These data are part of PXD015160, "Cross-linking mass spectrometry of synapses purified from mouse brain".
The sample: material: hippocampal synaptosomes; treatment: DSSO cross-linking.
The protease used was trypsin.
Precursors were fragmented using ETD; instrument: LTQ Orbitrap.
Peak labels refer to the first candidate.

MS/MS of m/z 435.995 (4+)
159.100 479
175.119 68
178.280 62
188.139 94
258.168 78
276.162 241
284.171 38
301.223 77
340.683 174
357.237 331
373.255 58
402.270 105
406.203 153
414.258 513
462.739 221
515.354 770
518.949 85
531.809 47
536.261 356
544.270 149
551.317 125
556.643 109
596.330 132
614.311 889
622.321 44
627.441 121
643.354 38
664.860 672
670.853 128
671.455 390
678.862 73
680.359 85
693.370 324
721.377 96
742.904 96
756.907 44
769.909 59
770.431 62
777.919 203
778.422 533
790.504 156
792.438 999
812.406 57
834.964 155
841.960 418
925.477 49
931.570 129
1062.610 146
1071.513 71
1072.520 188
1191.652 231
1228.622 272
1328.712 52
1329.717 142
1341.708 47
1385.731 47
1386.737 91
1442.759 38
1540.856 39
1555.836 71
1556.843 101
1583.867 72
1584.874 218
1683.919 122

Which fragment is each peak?
mz,ion
175.12,y1
373.26,y3
159.10,z1
258.17,z2
357.24,z3
414.26,z4
551.32,z5
276.16,z5++
680.36,z6
340.68,z6++
406.20,z7++
1071.51,z9
536.26,z9++
614.31,z10++
670.85,z11++
721.38,z12++
777.92,z13++
518.95,z13+++
556.64,z14+++
188.14,c2
301.22,c3
402.27,c4
515.35,c5
671.46,c6
931.57,c8
1062.61,c9
531.81,c9++
1191.65,c10
596.33,c10++
1328.71,c11
664.86,c11++
1385.73,c12
693.37,c12++
742.90,c13++
1583.87,c14
792.44,c14++
812.41,z7+H
1072.52,z9+H
1228.62,z10+H
1341.71,z11+H
1442.76,z12+H
1555.84,z13+H
1556.84,z13+H M+1

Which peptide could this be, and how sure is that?
1. GLLTIRYPMEHGVVR, probability 99%

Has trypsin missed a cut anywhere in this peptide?
The chain stayed uncut after R6, which makes 1.